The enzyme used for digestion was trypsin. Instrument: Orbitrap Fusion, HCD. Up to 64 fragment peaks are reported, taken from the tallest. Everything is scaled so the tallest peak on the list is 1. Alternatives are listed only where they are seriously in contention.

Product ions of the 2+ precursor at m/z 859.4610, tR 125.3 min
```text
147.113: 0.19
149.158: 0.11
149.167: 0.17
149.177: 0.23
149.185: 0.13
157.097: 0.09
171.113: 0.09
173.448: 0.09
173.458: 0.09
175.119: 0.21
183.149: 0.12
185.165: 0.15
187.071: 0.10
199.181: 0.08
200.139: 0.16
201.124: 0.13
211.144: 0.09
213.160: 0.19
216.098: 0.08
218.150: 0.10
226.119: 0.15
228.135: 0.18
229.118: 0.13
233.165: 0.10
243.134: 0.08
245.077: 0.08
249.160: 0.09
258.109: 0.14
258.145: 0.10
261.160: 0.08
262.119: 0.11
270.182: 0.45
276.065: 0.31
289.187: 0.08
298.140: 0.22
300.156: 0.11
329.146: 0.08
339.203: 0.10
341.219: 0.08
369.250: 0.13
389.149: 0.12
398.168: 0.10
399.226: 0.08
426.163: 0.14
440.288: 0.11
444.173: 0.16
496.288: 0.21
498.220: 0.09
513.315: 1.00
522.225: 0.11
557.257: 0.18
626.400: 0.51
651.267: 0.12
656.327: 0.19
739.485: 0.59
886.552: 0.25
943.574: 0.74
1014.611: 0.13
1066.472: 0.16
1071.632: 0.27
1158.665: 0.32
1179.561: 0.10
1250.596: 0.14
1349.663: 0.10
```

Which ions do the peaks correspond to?
y1 +K 147.11
y4 +MDE 522.23
y5 +E 651.27
y9 1066.47
y10 +I 1179.56
y11 +A 1250.60
y12 +V 1349.66
b2 +GV 157.10
b3 +L 270.18
b4 +V 369.25
y2-18 258.15

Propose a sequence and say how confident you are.
GVLVVAISTNLEMDEK
Confidence: 90%
Close rivals: -

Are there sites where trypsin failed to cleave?
No.

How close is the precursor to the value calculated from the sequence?
Theoretical m/z 859.4557; mass error +6.2 ppm.